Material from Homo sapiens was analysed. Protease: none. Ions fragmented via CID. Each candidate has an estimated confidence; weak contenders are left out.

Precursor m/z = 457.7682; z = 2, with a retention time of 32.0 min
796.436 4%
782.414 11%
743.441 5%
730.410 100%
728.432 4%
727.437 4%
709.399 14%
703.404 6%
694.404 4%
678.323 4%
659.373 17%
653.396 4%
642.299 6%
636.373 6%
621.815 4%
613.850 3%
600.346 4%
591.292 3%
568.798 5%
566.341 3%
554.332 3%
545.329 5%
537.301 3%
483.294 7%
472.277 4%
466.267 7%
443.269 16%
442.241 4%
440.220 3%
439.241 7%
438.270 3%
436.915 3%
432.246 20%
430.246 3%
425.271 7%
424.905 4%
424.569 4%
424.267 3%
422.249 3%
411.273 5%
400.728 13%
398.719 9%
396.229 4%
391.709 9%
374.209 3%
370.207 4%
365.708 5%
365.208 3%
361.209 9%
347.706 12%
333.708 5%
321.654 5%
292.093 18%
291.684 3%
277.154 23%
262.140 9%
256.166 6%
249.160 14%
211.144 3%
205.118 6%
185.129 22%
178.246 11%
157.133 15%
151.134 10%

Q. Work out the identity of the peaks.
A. {"y2+ +DK": 262.14, "y3+ +V": 361.21, "y4+ +A": 432.25, "y5+ +I": 545.33, "y6+ +N": 659.37, "y7+ +A": 730.41, "y7++": 365.71, "y8++ +L": 422.25, "b2+ +AL": 185.13, "b3+ +A": 256.17, "b4+ +N": 370.21, "b5+ +I": 483.29, "b6+ +A": 554.33, "b7+ +V": 653.40, "b5-NH3+": 466.27, "b6-NH3+": 537.30, "b7-NH3+": 636.37, "a2+": 157.13}

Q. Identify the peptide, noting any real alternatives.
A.
  ALANIAVDK (0.99)